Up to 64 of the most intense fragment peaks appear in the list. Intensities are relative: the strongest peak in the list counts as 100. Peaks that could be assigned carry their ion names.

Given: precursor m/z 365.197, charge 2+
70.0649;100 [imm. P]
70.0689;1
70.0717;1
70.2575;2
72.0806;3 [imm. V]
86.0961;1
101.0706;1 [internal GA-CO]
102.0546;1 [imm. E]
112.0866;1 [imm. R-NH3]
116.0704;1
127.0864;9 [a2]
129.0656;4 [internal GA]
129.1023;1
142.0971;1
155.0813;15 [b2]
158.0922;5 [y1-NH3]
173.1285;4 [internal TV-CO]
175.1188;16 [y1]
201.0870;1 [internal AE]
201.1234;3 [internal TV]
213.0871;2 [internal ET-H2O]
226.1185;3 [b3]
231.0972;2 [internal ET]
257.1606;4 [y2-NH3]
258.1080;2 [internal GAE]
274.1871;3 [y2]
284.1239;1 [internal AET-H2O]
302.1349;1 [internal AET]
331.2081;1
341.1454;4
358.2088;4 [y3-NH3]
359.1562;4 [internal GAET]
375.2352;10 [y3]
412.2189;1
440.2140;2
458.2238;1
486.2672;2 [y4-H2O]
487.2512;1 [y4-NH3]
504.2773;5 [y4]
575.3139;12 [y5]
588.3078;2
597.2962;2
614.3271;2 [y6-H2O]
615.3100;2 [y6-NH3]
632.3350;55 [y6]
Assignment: PGAETVR
Estimated confidence: near certain
Monoisotopic mass: 728.3817 Da; Intensity explained: 93%; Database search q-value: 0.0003; Organism: Arabidopsis thaliana; Peptide ends: one end was not made by the enzyme; Residues the ladder does not order: none

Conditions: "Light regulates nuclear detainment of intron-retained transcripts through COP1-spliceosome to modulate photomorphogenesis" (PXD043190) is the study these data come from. The sample analysed here came from Arabidopsis thaliana. Sample details: genotype: DCS2 overexpression (YFP tag); treatment: immunoprecipitation bait DCS2 (YFP tag). Enzyme used for proteolysis: trypsin. These are HCD spectra acquired on Orbitrap Fusion.